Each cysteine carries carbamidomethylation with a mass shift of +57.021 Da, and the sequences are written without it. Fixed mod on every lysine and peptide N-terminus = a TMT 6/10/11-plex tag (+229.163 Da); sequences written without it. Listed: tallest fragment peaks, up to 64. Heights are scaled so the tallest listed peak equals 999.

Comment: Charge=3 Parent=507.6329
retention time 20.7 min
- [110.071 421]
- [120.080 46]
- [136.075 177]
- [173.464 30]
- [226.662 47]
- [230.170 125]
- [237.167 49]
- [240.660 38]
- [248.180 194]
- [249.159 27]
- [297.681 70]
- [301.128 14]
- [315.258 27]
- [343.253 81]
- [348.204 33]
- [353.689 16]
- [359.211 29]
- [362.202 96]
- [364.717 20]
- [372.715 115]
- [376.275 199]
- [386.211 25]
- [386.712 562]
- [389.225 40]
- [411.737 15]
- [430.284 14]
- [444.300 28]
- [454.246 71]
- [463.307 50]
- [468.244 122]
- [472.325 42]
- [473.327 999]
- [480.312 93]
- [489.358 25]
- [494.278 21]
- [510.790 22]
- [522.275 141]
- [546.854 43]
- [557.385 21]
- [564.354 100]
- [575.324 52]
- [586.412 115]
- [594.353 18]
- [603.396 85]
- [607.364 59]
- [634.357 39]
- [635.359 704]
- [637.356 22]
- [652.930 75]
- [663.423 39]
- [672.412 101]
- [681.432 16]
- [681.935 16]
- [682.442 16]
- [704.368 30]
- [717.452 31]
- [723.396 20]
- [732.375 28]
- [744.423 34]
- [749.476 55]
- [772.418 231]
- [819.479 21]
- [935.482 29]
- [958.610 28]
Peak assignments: y1 at 376.275 | y2 at 473.327 | y2²⁺ at 237.167 | y3 at 586.412 | y4 at 749.476 | b1 at 359.211 | b2 at 522.275 | b3 at 635.359 | b4 at 772.418 | b4²⁺ at 386.712 | b5 at 935.482 | b5²⁺ at 468.244 | a2 at 494.278 | a3 at 607.364 | a4 at 744.423 | int(HY) at 301.128 | immonium H at 110.071 | immonium Y at 136.075 | tag ion at 230.170
Putative peptide: EYLHYIPK (prob. 99%)
PTMs: only the fixed ones
Precursor error: -2.3 ppm
Intensity explained: 66%
Backbone bonds with an ion: 7 of 7
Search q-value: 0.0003

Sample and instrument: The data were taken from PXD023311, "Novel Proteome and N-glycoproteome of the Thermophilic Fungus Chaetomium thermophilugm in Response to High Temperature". Sample organism: Thermochaetoides thermophila. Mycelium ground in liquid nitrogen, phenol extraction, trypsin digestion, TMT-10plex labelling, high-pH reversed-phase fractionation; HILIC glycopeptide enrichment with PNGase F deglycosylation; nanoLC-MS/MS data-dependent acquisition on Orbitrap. The sample: strain: CGMCC 3.17990; material: mycelium; medium: CCM medium; time: 3 days growth; temperature: 30, 50 and 55 °C mixed in one TMT set; fraction: 6. The proteins underwent trypsin digestion. Spectra from Q Exactive Plus, fragmentation method HCD.